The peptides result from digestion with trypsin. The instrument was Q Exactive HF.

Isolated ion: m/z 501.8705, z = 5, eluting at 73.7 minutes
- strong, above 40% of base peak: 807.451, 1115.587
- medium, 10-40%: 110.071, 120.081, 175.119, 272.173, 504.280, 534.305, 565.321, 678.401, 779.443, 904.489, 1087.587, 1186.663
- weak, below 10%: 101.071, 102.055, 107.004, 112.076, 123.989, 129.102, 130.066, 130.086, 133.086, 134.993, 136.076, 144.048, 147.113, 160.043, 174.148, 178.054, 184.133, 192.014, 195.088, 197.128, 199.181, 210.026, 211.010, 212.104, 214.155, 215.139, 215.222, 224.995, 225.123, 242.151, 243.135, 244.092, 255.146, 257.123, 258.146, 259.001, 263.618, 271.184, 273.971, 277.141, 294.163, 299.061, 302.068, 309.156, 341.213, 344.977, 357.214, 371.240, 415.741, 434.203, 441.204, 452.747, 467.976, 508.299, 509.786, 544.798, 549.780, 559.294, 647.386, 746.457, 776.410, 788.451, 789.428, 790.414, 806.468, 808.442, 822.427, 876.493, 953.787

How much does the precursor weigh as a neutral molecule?
The neutral mass is 2504.316 Da, from (m/z − 1.00728) × 5.

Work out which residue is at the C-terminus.
The residue is arginine (R).

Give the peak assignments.
  175.119 y1
  272.173 y2
  371.240 y3
  508.299 y4
  565.321 y5
  678.401 y6
  806.468 y7
  294.163 b2
  807.451 b6
  904.489 b7
  452.747 b7(2+)
  1115.587 b9
  255.146 y2-NH3
  277.141 b2-NH3
  789.428 b6-H2O
  790.414 b6-NH3
  549.780 b9-NH3(2+)
  779.443 a6
  876.493 a7
  1087.587 a9
  195.088 internal GH
  197.128 internal VP
  212.104 internal PN
  214.155 internal IQ-CO
  215.139 internal EI-CO
  225.123 internal EI-H2O
  242.151 internal IQ
  243.135 internal EI
  244.092 internal NE
  309.156 internal PPN
  101.071 Imm-Q
  102.055 Imm-E
  110.071 Imm-H
  136.076 Imm-Y

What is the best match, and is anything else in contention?
HRPRPYPPNVNEEIQIGHVPR
Conf.: 99%

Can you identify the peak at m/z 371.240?
The annotation at m/z 371.240 is y3, which stands for the last 3 residues (VPR), charge 1+.

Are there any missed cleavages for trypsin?
None.

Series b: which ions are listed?
b2, b6, b7 and b9.

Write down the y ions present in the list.
y1, y2, y3, y4, y5, y6 and y7.